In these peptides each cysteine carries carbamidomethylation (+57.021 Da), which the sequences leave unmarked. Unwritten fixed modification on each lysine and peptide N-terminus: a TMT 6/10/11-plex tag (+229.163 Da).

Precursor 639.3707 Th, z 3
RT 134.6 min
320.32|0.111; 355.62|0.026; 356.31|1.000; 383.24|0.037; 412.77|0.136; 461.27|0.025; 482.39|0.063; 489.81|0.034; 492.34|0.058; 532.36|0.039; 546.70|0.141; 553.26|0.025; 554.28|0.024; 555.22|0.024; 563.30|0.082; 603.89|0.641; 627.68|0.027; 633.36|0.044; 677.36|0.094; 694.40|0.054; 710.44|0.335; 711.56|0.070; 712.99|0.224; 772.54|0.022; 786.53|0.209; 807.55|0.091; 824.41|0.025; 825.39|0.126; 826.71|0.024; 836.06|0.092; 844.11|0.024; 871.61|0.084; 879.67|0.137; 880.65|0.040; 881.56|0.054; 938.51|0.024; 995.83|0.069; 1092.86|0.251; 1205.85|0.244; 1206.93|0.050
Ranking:
- LRPDLPGLDFAFVAR	0.99
Mods: only the fixed ones | Error: +1.0 ppm | Backbone bonds with an ion: 11 of 14 | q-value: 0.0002 | From protein: Vacuolar membrane protease (PAPYR_1051, A0ABQ8UTE9) | Measured neutral mass: 1915.090 Da
Peaks accounted for: 492.34 -> y4, 563.30 -> y5, 710.44 -> y6, 825.39 -> y7, 938.51 -> y8, 995.83 -> y9, 1092.86 -> y10, 1205.85 -> y11, 356.31 -> b4²⁺, 412.77 -> b5²⁺, 546.70 -> b8²⁺, 677.36 -> b10²⁺, 712.99 -> b11²⁺, 786.53 -> b12²⁺, 836.06 -> b13²⁺, 871.61 -> b14²⁺, 482.39 -> b2-NH3, 807.55 -> b5-NH3 or y7-H2O

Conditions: Species: Paratrimastix pyriformis. Experimental condition: material: cells; tmt channels: differential centrifugation subcellular fractions (LOPIT). For digestion, trypsin was used. Acquired on Orbitrap Fusion with CID. Fragment m/z values are accurate only to about 0.5.